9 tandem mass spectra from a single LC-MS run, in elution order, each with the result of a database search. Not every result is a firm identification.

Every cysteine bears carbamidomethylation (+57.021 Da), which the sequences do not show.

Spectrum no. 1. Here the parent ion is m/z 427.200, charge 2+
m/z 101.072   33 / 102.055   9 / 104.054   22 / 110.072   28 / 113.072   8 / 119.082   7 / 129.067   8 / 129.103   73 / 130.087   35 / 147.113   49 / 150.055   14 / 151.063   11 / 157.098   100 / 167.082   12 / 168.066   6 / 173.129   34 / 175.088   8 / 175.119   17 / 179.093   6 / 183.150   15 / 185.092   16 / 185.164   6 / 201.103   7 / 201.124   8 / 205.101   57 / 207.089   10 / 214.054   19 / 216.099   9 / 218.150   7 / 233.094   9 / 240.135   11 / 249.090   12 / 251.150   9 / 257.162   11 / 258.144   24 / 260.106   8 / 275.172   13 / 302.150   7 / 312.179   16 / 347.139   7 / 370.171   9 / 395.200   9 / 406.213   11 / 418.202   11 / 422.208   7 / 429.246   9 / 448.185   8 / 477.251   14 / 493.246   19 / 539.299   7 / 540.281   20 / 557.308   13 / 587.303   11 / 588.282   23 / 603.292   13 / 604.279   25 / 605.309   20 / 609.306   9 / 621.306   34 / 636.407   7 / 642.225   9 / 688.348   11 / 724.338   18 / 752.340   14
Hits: {"TM(+15.99)QAMQK": 0.80, "TMQAM(+15.99)QK": 0.15}
The fragments leave the site open.
Measured neutral mass: 852.385 Da
Peak identities under the best match:
m/z 101.072   33 immonium Q / 102.055   9 ? / 104.054   22 immonium M / 110.072   28 ? / 113.072   8 ? / 119.082   7 ? / 129.067   8 ? / 129.103   73 y(1)-H2O / 130.087   35 y(1)-NH3 / 147.113   49 y(1) / 150.055   14 ? / 151.063   11 ? / 157.098   100 ? / 167.082   12 ? / 168.066   6 ? / 173.129   34 ? / 175.088   8 ? / 175.119   17 ? / 179.093   6 ? / 183.150   15 ? / 185.092   16 b(2)-CH4SO / 185.164   6 ? / 201.103   7 ? / 201.124   8 ? / 205.101   57 ? / 207.089   10 ? / 214.054   19 ? / 216.099   9 ? / 218.150   7 ? / 233.094   9 ? / 240.135   11 ? / 249.090   12 b(2) / 251.150   9 ? / 257.162   11 y(2)-H2O / 258.144   24 y(2)-NH3 / 260.106   8 ? / 275.172   13 y(2) / 302.150   7 ? / 312.179   16 ? / 347.139   7 M(+15.99)QA internal / 370.171   9 ? / 395.200   9 precursor-CH4SO 2+ / 406.213   11 y(3) / 418.202   11 ? / 422.208   7 ? / 429.246   9 ? / 448.185   8 b(4) / 477.251   14 y(4) / 493.246   19 ? / 539.299   7 ? / 540.281   20 ? / 557.308   13 ? / 587.303   11 ? / 588.282   23 y(5)-NH3 / 603.292   13 ? / 604.279   25 ? / 605.309   20 y(5) / 609.306   9 ? / 621.306   34 ? / 636.407   7 ? / 642.225   9 ? / 688.348   11 y(6)-CH4SO / 724.338   18 ? / 752.340   14 y(6)

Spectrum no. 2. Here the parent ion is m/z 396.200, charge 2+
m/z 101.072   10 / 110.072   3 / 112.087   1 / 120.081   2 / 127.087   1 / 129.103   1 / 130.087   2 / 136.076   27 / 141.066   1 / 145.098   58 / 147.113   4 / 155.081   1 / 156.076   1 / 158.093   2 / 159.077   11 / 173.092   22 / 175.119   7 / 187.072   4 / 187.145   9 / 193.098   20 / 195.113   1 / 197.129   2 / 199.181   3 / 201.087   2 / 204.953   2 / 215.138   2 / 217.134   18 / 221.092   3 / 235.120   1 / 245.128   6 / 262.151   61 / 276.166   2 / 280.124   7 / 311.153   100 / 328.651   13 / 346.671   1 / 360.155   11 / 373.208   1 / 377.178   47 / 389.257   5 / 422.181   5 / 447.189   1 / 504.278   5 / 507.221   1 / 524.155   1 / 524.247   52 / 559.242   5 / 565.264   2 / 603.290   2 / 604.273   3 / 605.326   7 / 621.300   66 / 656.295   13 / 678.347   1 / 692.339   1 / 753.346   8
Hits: {"DATDLTR": 0.90}
Modified residues: none
Elemental formula: C31H54N10O14
Bonds covered: 4 of 6
Measured neutral mass: 790.385 Da
Peak identities:
m/z 101.072   10 ? / 110.072   3 ? / 112.087   1 immonium R-NH3 / 120.081   2 ? / 127.087   1 ? / 129.103   1 ? / 130.087   2 ? / 136.076   27 ? / 141.066   1 ? / 145.098   58 ? / 147.113   4 ? / 155.081   1 ? / 156.076   1 ? / 158.093   2 y(1)-NH3 / 159.077   11 a(2) / 173.092   22 ? / 175.119   7 y(1) / 187.072   4 b(2) / 187.145   9 ? / 193.098   20 ? / 195.113   1 ? / 197.129   2 ? / 199.181   3 ? / 201.087   2 ? / 204.953   2 ? / 215.138   2 ? / 217.134   18 ? / 221.092   3 ? / 235.120   1 ? / 245.128   6 ? / 262.151   61 ? / 276.166   2 y(2) / 280.124   7 ? / 311.153   100 ? / 328.651   13 ? / 346.671   1 ? / 360.155   11 ? / 373.208   1 ? / 377.178   47 ? / 389.257   5 ? / 422.181   5 ? / 447.189   1 ? / 504.278   5 y(4) / 507.221   1 ? / 524.155   1 ? / 524.247   52 ? / 559.242   5 ? / 565.264   2 ? / 603.290   2 ? / 604.273   3 ? / 605.326   7 y(5) / 621.300   66 ? / 656.295   13 ? / 678.347   1 ? / 692.339   1 ? / 753.346   8 ?
Likely interfering peptide: GYTLPPHCSR, charge 3, m/z 396.53; its peaks: b(2) 221.092, y(2) 262.151, y(3) 422.181, y(4) 559.242, y(5) 656.295, y(6) 753.346

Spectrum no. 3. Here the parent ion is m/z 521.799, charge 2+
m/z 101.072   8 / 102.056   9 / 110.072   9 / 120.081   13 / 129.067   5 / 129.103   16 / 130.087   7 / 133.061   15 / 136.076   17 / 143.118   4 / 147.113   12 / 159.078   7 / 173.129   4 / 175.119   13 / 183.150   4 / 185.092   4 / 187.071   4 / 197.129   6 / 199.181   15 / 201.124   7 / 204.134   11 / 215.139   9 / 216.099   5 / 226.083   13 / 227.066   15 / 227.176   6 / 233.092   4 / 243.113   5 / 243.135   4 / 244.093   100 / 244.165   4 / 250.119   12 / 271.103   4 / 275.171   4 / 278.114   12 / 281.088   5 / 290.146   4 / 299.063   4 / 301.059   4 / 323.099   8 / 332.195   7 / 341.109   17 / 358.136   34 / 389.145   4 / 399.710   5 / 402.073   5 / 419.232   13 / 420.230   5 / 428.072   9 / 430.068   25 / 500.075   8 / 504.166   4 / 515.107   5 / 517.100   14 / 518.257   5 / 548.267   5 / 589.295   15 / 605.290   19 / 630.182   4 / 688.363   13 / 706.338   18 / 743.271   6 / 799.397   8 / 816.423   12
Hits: {"LLQVAVEDR": 0.90}
Modified residues: none
Elemental formula: C45H79N13O15
Bonds covered: 6 of 8
Measured neutral mass: 1041.583 Da
Peak identities:
m/z 101.072   8 immonium Q / 102.056   9 immonium E / 110.072   9 ? / 120.081   13 ? / 129.067   5 ? / 129.103   16 ? / 130.087   7 ? / 133.061   15 ? / 136.076   17 ? / 143.118   4 ? / 147.113   12 ? / 159.078   7 ? / 173.129   4 ? / 175.119   13 y(1) / 183.150   4 ? / 185.092   4 ? / 187.071   4 ? / 197.129   6 ? / 199.181   15 a(2) / 201.124   7 ? / 204.134   11 ? / 215.139   9 ? / 216.099   5 ? / 226.083   13 ? / 227.066   15 ? / 227.176   6 b(2) / 233.092   4 ? / 243.113   5 ? / 243.135   4 ? / 244.093   100 ? / 244.165   4 ? / 250.119   12 ? / 271.103   4 ? / 275.171   4 ? / 278.114   12 ? / 281.088   5 ? / 290.146   4 y(2) / 299.063   4 ? / 301.059   4 ? / 323.099   8 ? / 332.195   7 ? / 341.109   17 ? / 358.136   34 ? / 389.145   4 ? / 399.710   5 y(7)-H2O 2+ / 402.073   5 ? / 419.232   13 ? / 420.230   5 ? / 428.072   9 ? / 430.068   25 ? / 500.075   8 ? / 504.166   4 ? / 515.107   5 ? / 517.100   14 ? / 518.257   5 y(4) / 548.267   5 ? / 589.295   15 y(5) / 605.290   19 ? / 630.182   4 ? / 688.363   13 y(6) / 706.338   18 ? / 743.271   6 ? / 799.397   8 y(7)-NH3 / 816.423   12 y(7)

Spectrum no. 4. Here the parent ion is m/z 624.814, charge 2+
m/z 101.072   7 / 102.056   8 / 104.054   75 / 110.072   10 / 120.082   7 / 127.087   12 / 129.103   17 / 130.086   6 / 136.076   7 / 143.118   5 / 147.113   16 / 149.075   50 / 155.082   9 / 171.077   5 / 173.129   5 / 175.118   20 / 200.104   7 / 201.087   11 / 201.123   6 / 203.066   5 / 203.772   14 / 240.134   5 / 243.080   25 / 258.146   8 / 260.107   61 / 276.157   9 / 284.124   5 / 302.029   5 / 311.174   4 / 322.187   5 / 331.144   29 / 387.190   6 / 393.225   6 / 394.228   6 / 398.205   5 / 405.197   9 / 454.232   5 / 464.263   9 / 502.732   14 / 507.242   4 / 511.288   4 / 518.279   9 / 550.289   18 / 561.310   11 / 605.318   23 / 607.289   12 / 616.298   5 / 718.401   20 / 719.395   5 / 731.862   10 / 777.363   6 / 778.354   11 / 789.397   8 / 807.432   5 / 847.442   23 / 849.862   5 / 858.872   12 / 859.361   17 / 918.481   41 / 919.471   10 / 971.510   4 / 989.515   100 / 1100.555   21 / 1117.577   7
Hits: {"MQAAEISLEEK": 0.99}
Modified residues: none
Elemental formula: C52H89N13O20S
Bonds covered: 10 of 10
Measured neutral mass: 1247.613 Da
Peak identities:
m/z 101.072   7 immonium Q / 102.056   8 immonium E / 104.054   75 immonium M / 110.072   10 ? / 120.082   7 ? / 127.087   12 ? / 129.103   17 y(1)-H2O / 130.086   6 y(1)-NH3 / 136.076   7 ? / 143.118   5 ? / 147.113   16 y(1) / 149.075   50 ? / 155.082   9 ? / 171.077   5 ? / 173.129   5 IS-CO internal / 175.118   20 ? / 200.104   7 QA internal / 201.087   11 AE internal / 201.123   6 IS internal / 203.066   5 ? / 203.772   14 ? / 240.134   5 ? / 243.080   25 b(2)-NH3 / 258.146   8 y(2)-H2O / 260.107   61 b(2) / 276.157   9 y(2) / 284.124   5 ? / 302.029   5 ? / 311.174   4 ? / 322.187   5 ? / 331.144   29 b(3) / 387.190   6 y(3)-H2O / 393.225   6 ? / 394.228   6 ? / 398.205   5 ? / 405.197   9 y(3) / 454.232   5 ? / 464.263   9 ? / 502.732   14 ? / 507.242   4 ? / 511.288   4 ? / 518.279   9 y(4) / 550.289   18 y(10)-H2O 2+ / 561.310   11 ? / 605.318   23 y(5) / 607.289   12 ? / 616.298   5 precursor-NH3 2+ / 718.401   20 y(6) / 719.395   5 ? / 731.862   10 ? / 777.363   6 ? / 778.354   11 ? / 789.397   8 ? / 807.432   5 ? / 847.442   23 y(7) / 849.862   5 ? / 858.872   12 ? / 859.361   17 ? / 918.481   41 y(8) / 919.471   10 ? / 971.510   4 y(9)-H2O / 989.515   100 y(9) / 1100.555   21 y(10)-NH3 / 1117.577   7 y(10)

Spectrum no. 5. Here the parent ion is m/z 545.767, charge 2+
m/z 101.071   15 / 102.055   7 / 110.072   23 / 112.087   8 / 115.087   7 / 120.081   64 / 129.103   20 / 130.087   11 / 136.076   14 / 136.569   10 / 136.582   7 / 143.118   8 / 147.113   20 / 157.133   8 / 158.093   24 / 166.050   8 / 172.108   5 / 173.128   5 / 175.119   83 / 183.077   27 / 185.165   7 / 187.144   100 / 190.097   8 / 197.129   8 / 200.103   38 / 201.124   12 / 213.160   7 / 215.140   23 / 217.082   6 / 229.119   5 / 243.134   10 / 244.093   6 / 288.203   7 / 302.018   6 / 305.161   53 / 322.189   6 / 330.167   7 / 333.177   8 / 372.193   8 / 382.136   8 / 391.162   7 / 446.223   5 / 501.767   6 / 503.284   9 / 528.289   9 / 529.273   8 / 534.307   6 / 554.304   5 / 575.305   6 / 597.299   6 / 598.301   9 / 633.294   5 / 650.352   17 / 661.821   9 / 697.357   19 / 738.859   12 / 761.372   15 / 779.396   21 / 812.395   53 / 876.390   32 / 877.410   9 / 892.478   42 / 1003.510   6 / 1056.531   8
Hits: {"TLDYYM(+15.99)LR": 0.99}
Modified residues: oxidation on M6
Elemental formula: C49H75N11O15S
Bonds covered: 5 of 7
Measured neutral mass: 1089.519 Da
Peak identities:
m/z 101.071   15 ? / 102.055   7 ? / 110.072   23 ? / 112.087   8 immonium R-NH3 / 115.087   7 ? / 120.081   64 ? / 129.103   20 ? / 130.087   11 ? / 136.076   14 immonium Y / 136.569   10 ? / 136.582   7 ? / 143.118   8 ? / 147.113   20 ? / 157.133   8 ? / 158.093   24 y(1)-NH3 / 166.050   8 ? / 172.108   5 ? / 173.128   5 ? / 175.119   83 y(1) / 183.077   27 ? / 185.165   7 ? / 187.144   100 a(2) / 190.097   8 ? / 197.129   8 b(2)-H2O / 200.103   38 ? / 201.124   12 ? / 213.160   7 ? / 215.140   23 b(2) / 217.082   6 ? / 229.119   5 ? / 243.134   10 ? / 244.093   6 ? / 288.203   7 y(2) / 302.018   6 ? / 305.161   53 ? / 322.189   6 ? / 330.167   7 b(3) / 333.177   8 ? / 372.193   8 ? / 382.136   8 ? / 391.162   7 ? / 446.223   5 ? / 501.767   6 ? / 503.284   9 ? / 528.289   9 ? / 529.273   8 ? / 534.307   6 y(4)-CH4SO / 554.304   5 ? / 575.305   6 ? / 597.299   6 ? / 598.301   9 y(4) / 633.294   5 ? / 650.352   17 ? / 661.821   9 ? / 697.357   19 ? / 738.859   12 ? / 761.372   15 y(5) / 779.396   21 ? / 812.395   53 y(6)-CH4SO / 876.390   32 y(6) / 877.410   9 ? / 892.478   42 ? / 1003.510   6 ? / 1056.531   8 ?

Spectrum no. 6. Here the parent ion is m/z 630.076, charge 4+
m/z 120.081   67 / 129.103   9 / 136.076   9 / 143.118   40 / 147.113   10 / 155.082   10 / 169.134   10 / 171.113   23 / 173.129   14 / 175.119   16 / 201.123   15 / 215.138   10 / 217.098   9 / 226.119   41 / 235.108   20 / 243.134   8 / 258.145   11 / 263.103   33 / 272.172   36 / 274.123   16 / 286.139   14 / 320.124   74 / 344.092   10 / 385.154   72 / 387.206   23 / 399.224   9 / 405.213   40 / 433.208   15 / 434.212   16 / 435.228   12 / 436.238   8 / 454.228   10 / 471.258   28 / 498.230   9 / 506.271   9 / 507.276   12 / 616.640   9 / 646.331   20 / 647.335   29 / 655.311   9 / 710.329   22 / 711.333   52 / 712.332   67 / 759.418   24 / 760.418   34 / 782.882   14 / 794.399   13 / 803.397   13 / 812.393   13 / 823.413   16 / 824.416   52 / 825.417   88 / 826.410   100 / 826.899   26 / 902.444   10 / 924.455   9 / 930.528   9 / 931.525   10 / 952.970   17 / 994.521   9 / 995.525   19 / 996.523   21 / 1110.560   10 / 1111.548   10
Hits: {"VASIEIGPVSGQIM(+15.99)HAVGEEGGHVK": 0.90}
Modified residues: oxidation on M14
Elemental formula: C108H177N31O36S
Bonds covered: 7 of 24
Measured neutral mass: 2516.275 Da
Peak identities:
m/z 120.081   67 ? / 129.103   9 y(1)-H2O / 136.076   9 ? / 143.118   40 a(2) / 147.113   10 y(1) / 155.082   10 ? / 169.134   10 ? / 171.113   23 b(2) / 173.129   14 ? / 175.119   16 ? / 201.123   15 ? / 215.138   10 ? / 217.098   9 ? / 226.119   41 ? / 235.108   20 ? / 243.134   8 ? / 258.145   11 b(3) / 263.103   33 ? / 272.172   36 ? / 274.123   16 ? / 286.139   14 ? / 320.124   74 ? / 344.092   10 ? / 385.154   72 ? / 387.206   23 ? / 399.224   9 ? / 405.213   40 ? / 433.208   15 ? / 434.212   16 ? / 435.228   12 ? / 436.238   8 ? / 454.228   10 ? / 471.258   28 ? / 498.230   9 ? / 506.271   9 ? / 507.276   12 ? / 616.640   9 y(18) 3+ / 646.331   20 ? / 647.335   29 ? / 655.311   9 ? / 710.329   22 ? / 711.333   52 ? / 712.332   67 ? / 759.418   24 ? / 760.418   34 ? / 782.882   14 y(15) 2+ / 794.399   13 ? / 803.397   13 ? / 812.393   13 y(8) / 823.413   16 ? / 824.416   52 ? / 825.417   88 ? / 826.410   100 ? / 826.899   26 ? / 902.444   10 ? / 924.455   9 y(18) 2+ / 930.528   9 ? / 931.525   10 ? / 952.970   17 y(19) 2+ / 994.521   9 ? / 995.525   19 ? / 996.523   21 ? / 1110.560   10 ? / 1111.548   10 ?

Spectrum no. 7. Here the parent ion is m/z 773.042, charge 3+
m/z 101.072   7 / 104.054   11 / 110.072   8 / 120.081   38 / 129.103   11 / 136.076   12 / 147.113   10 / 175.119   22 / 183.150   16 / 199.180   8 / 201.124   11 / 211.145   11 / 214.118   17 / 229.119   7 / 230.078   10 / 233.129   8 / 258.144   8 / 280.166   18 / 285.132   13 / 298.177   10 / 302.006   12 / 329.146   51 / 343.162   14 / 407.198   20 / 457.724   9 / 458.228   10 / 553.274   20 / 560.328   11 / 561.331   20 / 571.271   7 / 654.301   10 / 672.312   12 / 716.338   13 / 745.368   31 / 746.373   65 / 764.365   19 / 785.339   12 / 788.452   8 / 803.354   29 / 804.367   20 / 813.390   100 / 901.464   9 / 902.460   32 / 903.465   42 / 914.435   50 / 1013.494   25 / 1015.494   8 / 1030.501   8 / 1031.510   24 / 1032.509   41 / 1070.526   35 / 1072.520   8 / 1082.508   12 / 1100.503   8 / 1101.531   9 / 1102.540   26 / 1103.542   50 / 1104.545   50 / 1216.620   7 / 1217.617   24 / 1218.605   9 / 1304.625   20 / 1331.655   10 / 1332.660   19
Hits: {"FHAGASTMPLSFGVTPYGYASR": 0.99}
Modified residues: none
Elemental formula: C106H153N27O30S
Bonds covered: 13 of 21
Measured neutral mass: 2316.104 Da
Peak identities:
m/z 101.072   7 ? / 104.054   11 immonium M / 110.072   8 immonium H / 120.081   38 immonium F / 129.103   11 ? / 136.076   12 immonium Y / 147.113   10 ? / 175.119   22 y(1) / 183.150   16 ? / 199.180   8 ? / 201.124   11 ? / 211.145   11 ? / 214.118   17 ? / 229.119   7 ? / 230.078   10 ? / 233.129   8 ? / 258.144   8 GVT internal / 280.166   18 PLS-H2O internal / 285.132   13 b(2) / 298.177   10 PLS internal / 302.006   12 ? / 329.146   51 ? / 343.162   14 ? / 407.198   20 y(7) 2+ / 457.724   9 y(8) 2+ / 458.228   10 y(8) 2+ isotope / 553.274   20 y(5) / 560.328   11 ? / 561.331   20 ? / 571.271   7 b(6) / 654.301   10 b(7)-H2O / 672.312   12 b(7) / 716.338   13 y(6) / 745.368   31 ? / 746.373   65 ? / 764.365   19 ? / 785.339   12 b(8)-H2O / 788.452   8 ? / 803.354   29 b(8) / 804.367   20 ? / 813.390   100 y(7) / 901.464   9 ? / 902.460   32 ? / 903.465   42 ? / 914.435   50 y(8) / 1013.494   25 b(10) / 1015.494   8 ? / 1030.501   8 ? / 1031.510   24 ? / 1032.509   41 ? / 1070.526   35 y(10) / 1072.520   8 a(11) / 1082.508   12 b(11)-H2O / 1100.503   8 b(11) / 1101.531   9 ? / 1102.540   26 ? / 1103.542   50 ? / 1104.545   50 ? / 1216.620   7 ? / 1217.617   24 y(11) / 1218.605   9 ? / 1304.625   20 b(13) / 1331.655   10 ? / 1332.660   19 ?
Likely interfering peptide: VNDLAEGVPYYFR, charge 2, m/z 771.89; its peaks: b(2) 214.118, b(3) 329.146, y(5) 745.368, y(7) 901.464, y(8) 1030.501

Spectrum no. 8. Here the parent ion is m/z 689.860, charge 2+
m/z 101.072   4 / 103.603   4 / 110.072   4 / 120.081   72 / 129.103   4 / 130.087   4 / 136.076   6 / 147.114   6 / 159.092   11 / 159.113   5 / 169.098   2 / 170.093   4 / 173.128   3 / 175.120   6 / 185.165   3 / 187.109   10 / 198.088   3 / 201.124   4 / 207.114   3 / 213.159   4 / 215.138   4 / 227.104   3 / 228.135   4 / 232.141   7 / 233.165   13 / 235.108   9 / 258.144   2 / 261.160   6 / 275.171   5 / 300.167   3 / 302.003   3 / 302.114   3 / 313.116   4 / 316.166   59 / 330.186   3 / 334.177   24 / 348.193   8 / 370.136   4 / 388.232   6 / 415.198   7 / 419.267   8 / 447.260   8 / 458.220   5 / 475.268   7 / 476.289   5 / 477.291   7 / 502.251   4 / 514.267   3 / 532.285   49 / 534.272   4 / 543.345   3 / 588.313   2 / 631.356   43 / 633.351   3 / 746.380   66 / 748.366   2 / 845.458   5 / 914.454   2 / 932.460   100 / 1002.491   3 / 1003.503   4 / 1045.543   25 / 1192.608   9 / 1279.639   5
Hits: {"VSFLWDVGSGVGR": 0.99}
Modified residues: none
Elemental formula: C63H95N17O18
Bonds covered: 11 of 12
Measured neutral mass: 1377.705 Da
Peak identities:
m/z 101.072   4 ? / 103.603   4 ? / 110.072   4 ? / 120.081   72 immonium F / 129.103   4 ? / 130.087   4 ? / 136.076   6 ? / 147.114   6 ? / 159.092   11 immonium W / 159.113   5 a(2) / 169.098   2 b(2)-H2O / 170.093   4 ? / 173.128   3 ? / 175.120   6 y(1) / 185.165   3 ? / 187.109   10 b(2) / 198.088   3 ? / 201.124   4 ? / 207.114   3 SF-CO internal / 213.159   4 ? / 215.138   4 ? / 227.104   3 ? / 228.135   4 ? / 232.141   7 y(2) / 233.165   13 FL-CO internal / 235.108   9 SF internal / 258.144   2 ? / 261.160   6 FL internal / 275.171   5 ? / 300.167   3 ? / 302.003   3 ? / 302.114   3 WD internal / 313.116   4 ? / 316.166   59 b(3)-H2O / 330.186   3 ? / 334.177   24 b(3) / 348.193   8 SFL internal / 370.136   4 ? / 388.232   6 y(4) / 415.198   7 LWD internal / 419.267   8 a(4) / 447.260   8 b(4) / 458.220   5 y(9)-NH3 2+ / 475.268   7 y(5) / 476.289   5 ? / 477.291   7 ? / 502.251   4 ? / 514.267   3 y(6)-H2O / 532.285   49 y(6) / 534.272   4 SFLW internal / 543.345   3 ? / 588.313   2 ? / 631.356   43 y(7) / 633.351   3 ? / 746.380   66 y(8) / 748.366   2 b(6) / 845.458   5 ? / 914.454   2 y(9)-H2O / 932.460   100 y(9) / 1002.491   3 ? / 1003.503   4 ? / 1045.543   25 y(10) / 1192.608   9 y(11) / 1279.639   5 y(12)

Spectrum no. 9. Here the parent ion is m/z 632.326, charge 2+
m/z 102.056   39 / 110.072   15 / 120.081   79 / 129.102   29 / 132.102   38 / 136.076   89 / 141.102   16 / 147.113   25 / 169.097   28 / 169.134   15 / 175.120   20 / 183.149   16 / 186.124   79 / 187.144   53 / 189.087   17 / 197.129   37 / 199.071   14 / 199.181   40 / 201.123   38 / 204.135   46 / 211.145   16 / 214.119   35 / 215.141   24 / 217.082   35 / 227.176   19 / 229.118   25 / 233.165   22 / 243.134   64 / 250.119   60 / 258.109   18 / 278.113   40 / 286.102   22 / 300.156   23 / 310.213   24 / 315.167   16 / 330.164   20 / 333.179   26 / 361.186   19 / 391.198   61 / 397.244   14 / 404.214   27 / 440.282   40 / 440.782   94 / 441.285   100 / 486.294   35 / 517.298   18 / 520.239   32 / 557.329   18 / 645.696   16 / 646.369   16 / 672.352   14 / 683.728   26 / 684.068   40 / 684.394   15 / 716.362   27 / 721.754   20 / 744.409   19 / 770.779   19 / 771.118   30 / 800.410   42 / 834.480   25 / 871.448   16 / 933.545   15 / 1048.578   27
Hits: {"NYLEPVLSSEL": 0.99}
Modified residues: none
Elemental formula: C57H90N12O20
Bonds covered: 5 of 10
Measured neutral mass: 1262.637 Da
Peak identities:
m/z 102.056   39 immonium E / 110.072   15 ? / 120.081   79 ? / 129.102   29 ? / 132.102   38 y(1) / 136.076   89 immonium Y / 141.102   16 ? / 147.113   25 ? / 169.097   28 ? / 169.134   15 ? / 175.120   20 ? / 183.149   16 ? / 186.124   79 ? / 187.144   53 ? / 189.087   17 ? / 197.129   37 ? / 199.071   14 ? / 199.181   40 ? / 201.123   38 ? / 204.135   46 ? / 211.145   16 ? / 214.119   35 ? / 215.141   24 ? / 217.082   35 ? / 227.176   19 ? / 229.118   25 ? / 233.165   22 ? / 243.134   64 y(2)-H2O / 250.119   60 a(2) / 258.109   18 ? / 278.113   40 b(2) / 286.102   22 ? / 300.156   23 ? / 310.213   24 PVL internal / 315.167   16 ? / 330.164   20 y(3)-H2O / 333.179   26 ? / 361.186   19 ? / 391.198   61 b(3) / 397.244   14 PVLS internal / 404.214   27 ? / 440.282   40 ? / 440.782   94 ? / 441.285   100 ? / 486.294   35 ? / 517.298   18 ? / 520.239   32 b(4) / 557.329   18 ? / 645.696   16 ? / 646.369   16 ? / 672.352   14 ? / 683.728   26 ? / 684.068   40 ? / 684.394   15 ? / 716.362   27 b(6) / 721.754   20 ? / 744.409   19 y(7) / 770.779   19 ? / 771.118   30 ? / 800.410   42 ? / 834.480   25 ? / 871.448   16 ? / 933.545   15 ? / 1048.578   27 ?

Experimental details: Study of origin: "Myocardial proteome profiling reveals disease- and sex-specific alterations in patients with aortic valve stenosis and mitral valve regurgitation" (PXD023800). Sample source (organism): Homo sapiens. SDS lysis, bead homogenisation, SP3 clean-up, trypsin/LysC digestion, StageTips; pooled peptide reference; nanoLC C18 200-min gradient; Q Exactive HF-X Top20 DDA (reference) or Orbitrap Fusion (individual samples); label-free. The sample: run type: pooled QC; method: Q Exactive HF-X, label-free data-dependent acquisition, unfractionated. Digestion: trypsin. Note that fragmentation was by HCD.